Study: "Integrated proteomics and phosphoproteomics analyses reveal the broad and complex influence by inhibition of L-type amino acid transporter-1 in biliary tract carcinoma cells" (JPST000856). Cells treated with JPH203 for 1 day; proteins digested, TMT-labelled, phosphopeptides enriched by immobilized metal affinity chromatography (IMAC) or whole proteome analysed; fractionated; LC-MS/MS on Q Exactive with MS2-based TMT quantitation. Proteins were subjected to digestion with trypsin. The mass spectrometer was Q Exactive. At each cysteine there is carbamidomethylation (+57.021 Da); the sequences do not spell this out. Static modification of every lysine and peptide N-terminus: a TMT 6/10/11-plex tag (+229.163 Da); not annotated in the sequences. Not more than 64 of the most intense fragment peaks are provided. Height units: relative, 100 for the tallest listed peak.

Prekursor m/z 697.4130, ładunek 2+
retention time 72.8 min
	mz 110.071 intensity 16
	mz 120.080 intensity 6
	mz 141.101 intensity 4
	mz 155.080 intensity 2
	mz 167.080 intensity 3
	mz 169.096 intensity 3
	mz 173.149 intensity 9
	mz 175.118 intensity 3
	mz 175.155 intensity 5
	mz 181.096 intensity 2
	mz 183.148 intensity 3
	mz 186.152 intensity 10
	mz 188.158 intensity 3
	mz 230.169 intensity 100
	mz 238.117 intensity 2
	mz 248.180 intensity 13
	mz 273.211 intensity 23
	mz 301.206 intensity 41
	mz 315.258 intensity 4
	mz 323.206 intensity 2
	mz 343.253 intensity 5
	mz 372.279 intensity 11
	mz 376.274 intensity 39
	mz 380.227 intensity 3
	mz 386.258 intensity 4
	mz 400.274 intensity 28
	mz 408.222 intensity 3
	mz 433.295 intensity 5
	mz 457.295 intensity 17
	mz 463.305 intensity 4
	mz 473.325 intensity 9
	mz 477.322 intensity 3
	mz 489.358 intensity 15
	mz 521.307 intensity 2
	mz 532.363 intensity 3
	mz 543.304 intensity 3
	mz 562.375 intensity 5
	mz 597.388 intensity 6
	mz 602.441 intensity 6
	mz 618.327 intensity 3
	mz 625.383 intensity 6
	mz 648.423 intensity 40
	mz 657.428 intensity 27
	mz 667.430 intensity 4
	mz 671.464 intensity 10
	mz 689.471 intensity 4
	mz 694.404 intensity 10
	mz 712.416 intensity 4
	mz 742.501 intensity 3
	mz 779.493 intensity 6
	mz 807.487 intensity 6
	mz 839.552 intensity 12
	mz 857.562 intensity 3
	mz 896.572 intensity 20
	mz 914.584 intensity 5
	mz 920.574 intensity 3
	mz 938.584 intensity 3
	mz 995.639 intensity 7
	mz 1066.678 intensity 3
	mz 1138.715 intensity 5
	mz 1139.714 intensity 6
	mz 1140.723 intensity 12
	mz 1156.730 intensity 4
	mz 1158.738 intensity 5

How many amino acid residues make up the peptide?
Number of residues: 9.

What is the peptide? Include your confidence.
AVGPAS[Phospho]ILK [very high]

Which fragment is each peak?
141.10 [internal PA-CO], 155.08 [internal GP], 169.10 [internal PA], 230.17 [whole tag], 273.21 [a1], 301.21 [b1], 372.28 [a2], 376.27 [y1], 400.27 [b2], 457.30 [b3], 489.36 [y2], 597.39 [a5], 602.44 [y3], 625.38 [b5], 648.42 [parent-H3PO4²⁺], 671.46 [y4-H3PO4], 694.40 [b6-H3PO4], 742.50 [y5-H3PO4], 807.49 [b7-H3PO4], 839.55 [y6-H3PO4], 896.57 [y7-H3PO4], 920.57 [b8-H3PO4], 995.64 [y8-H3PO4]

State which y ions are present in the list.
y1, y2 and y3.

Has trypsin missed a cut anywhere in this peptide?
Count: 0.

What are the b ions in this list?
b1, b2, b3 and b5.

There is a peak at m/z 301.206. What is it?
At m/z 301.206 the ion is b1, which denotes the first residue (A), charge 1+.